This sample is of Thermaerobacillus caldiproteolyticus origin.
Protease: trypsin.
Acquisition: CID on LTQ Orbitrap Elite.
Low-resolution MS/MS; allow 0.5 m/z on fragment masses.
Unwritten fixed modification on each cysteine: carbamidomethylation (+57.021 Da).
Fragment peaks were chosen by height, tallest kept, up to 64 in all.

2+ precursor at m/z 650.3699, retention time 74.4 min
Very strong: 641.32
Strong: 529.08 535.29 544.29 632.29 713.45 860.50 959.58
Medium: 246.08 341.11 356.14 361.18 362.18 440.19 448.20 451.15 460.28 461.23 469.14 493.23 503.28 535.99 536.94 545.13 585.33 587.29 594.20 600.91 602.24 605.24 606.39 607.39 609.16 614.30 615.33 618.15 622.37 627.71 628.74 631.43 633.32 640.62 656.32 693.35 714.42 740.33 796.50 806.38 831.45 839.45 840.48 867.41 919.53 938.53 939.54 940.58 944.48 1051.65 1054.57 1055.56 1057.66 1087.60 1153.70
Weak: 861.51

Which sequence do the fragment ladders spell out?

Neutral precursor mass: 1298.725 Da, from m/z 650.3699 at charge 2+.

y fragments, read from the C-terminus, starting with one water and one proton (19.018):
y2 246.08: +227.06 = a gap that may be A + R, or K/Q + V, or L/I + N (this step gives no order)
y3 361.18: +115.10 = D
y4 460.28: +99.10 = V
y6 656.32: +196.04 = a gap that may be P + V (this step gives no order)
y7 713.45: +57.13 = G
y8 860.50: +147.05 = possibly F, or M(+15.99)
y9 959.58: +99.08 = V
y10 1087.60: +128.02 = K/Q
Gap from the last y ion to MH+: 212.13 = a gap that may be D + P, or L/I + V (this step gives no order)

b series from the N-terminal end, starting value H+ (1.007):
b ion 341.11: +340.10 = a stretch that the mass alone does not identify
b ion 440.19: +99.08 = V
b ion 587.29: +147.10 = possibly F, or M(+15.99)
b ion 840.48: +253.19 = a gap that may be P + R (this step gives no order)
b ion 939.54: +99.06 = V
b ion 1054.57: +115.03 = D
b ion 1153.70: +99.13 = V
From the final b ion to the whole peptide (MH+ minus water): 128.02 = K/Q

Reading, N- to C-terminus: <212.13>(K/Q)V<147.10>G<196.04>VDV(K/Q) (unresolved stretches are given as masses).

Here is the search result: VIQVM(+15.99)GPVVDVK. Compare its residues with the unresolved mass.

VI weighs 212.152, for the gap of 212.13.
M(+15.99) weighs 147.035, for the gap of 147.10.
PV weighs 196.121, for the gap of 196.04.
Calculated mass 1298.727 Da; observed 1298.725 Da.

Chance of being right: 99%
Ion assignments:
246.08 y2
361.18 y3
460.28 y4
656.32 y6
713.45 y7
860.50 y8
959.58 y9
1087.60 y10
544.29 y10^2
600.91 y11^2
341.11 b3
440.19 b4
587.29 b5
840.48 b8
939.54 b9
1054.57 b10
1153.70 b11
641.32 parent-18^2
714.42 y7 M+1
861.51 y8 M+1
940.58 b9 M+1